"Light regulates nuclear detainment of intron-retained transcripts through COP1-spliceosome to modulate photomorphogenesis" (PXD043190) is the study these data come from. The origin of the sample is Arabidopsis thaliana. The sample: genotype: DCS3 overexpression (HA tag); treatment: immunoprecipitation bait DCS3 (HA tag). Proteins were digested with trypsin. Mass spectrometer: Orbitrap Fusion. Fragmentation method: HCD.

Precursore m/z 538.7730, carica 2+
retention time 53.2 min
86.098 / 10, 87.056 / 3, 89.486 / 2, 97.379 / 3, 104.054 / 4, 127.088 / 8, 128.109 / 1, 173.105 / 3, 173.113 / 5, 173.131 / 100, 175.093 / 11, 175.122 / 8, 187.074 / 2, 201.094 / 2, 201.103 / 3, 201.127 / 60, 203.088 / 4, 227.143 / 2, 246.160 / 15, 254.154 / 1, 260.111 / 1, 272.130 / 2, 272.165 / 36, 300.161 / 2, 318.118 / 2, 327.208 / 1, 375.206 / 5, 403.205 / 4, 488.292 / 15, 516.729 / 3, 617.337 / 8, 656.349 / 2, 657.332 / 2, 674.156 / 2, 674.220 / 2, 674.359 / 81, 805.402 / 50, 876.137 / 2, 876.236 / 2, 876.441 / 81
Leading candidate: SLAMGELEAR
Assignment confidence: confident
Explained intensity: 91%
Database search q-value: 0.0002
Measured neutral mass: 1075.531 Da
Ions assigned:
86.098	immonium L/I
104.054	immonium M
173.131	a2
175.093	internal AM-CO
175.122	y1
187.074	internal GE
201.127	b2
203.088	internal AM
246.160	y2
254.154	b3-H2O
260.111	internal AMG
272.165	b3
300.161	internal GEL
318.118	internal MGE
375.206	y3
403.205	b4
488.292	y4
617.337	y5
656.349	y6-H2O
657.332	y6-NH3
674.359	y6
805.402	y7
876.441	y8